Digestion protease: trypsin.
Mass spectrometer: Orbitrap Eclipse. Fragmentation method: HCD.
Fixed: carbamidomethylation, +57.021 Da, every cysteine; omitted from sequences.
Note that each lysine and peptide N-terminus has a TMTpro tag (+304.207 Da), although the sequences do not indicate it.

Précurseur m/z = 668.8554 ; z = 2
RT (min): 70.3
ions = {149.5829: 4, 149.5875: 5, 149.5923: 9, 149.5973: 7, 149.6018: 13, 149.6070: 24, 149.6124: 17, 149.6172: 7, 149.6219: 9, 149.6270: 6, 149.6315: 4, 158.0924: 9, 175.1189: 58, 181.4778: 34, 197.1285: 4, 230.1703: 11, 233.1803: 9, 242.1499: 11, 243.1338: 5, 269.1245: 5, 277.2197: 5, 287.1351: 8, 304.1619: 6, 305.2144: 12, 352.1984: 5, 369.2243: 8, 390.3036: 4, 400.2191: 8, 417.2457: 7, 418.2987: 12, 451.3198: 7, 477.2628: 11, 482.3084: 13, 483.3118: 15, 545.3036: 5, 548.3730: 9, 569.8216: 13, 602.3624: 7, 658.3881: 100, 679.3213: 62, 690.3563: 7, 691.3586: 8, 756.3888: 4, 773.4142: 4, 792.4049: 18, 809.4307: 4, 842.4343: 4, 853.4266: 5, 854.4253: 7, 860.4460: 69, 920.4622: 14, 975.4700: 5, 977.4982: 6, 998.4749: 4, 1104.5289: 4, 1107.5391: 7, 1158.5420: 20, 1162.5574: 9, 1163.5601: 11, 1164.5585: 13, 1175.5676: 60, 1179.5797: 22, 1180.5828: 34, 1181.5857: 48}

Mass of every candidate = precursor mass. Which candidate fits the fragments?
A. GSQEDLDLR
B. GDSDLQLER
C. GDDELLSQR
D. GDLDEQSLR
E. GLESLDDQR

GDSDLQLER (B). Totals of matched b and y ions: 2 for A, 12 for B, 4 for C, 4 for D and 2 for E.

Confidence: 99%
Fragment matches: 658.3881 is y5 | 860.4460 is y7 | 679.3213 is b4 | 175.1189 is y1 | 792.4049 is b5 | 920.4622 is b6 | 305.2144 is tag ion | 242.1499 is internal LQ | 477.2628 is b2 | 158.0924 is y1-NH3 | 287.1351 is y2-NH3 | 400.2191 is y3-NH3 | 417.2457 is y3 | 304.1619 is y2 | 545.3036 is y4 | 975.4700 is y8 | 243.1338 is internal LE | 842.4343 is y7-H2O | 756.3888 is y6-NH3 | 773.4142 is y6